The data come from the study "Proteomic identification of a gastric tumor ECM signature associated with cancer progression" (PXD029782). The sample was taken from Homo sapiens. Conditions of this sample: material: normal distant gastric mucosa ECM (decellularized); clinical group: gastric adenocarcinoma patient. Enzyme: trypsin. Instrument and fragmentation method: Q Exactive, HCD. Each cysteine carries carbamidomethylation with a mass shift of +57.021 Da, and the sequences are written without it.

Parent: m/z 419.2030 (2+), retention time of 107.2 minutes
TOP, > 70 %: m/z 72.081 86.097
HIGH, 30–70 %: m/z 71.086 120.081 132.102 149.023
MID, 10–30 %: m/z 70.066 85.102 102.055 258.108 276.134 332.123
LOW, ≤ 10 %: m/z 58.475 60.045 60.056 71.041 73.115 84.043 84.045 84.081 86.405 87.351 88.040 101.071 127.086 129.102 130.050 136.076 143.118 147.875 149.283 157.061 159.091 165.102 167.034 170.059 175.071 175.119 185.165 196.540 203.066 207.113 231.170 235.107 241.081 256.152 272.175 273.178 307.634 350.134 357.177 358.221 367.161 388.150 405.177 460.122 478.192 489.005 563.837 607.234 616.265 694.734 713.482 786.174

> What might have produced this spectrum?
DSFQEVL
Conf.: highly likely
Close rivals: none in contention

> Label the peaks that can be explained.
{"y1": 132.102, "y2": 231.170, "b2": 203.066, "b3": 350.134, "b4": 478.192, "b5": 607.234, "b3-H2O": 332.123, "a1": 88.040, "a2": 175.071, "int SF-CO": 207.113, "int SF": 235.107, "int QE": 258.108, "int FQ": 276.134, "int QEV": 357.177, "int FQE": 405.177, "imm(S)": 60.045, "imm(V)": 72.081, "imm(E-H2O)": 84.045, "imm(L/I)": 86.097, "imm(Q)": 101.071, "imm(E)": 102.055, "imm(F)": 120.081}

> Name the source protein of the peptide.
Collagen alpha-3(VI) chain (COL6A3, P12111), residues 1653 to 1659 (not unique: other genes encoding it, 3).

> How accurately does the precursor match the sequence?
The error is -0.2 ppm relative to the theoretical m/z of 419.2031.

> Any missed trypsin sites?
None were missed.

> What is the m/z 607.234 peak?
At m/z 607.234: b5, corresponding to the first 5 residues (DSFQE), charge 1+.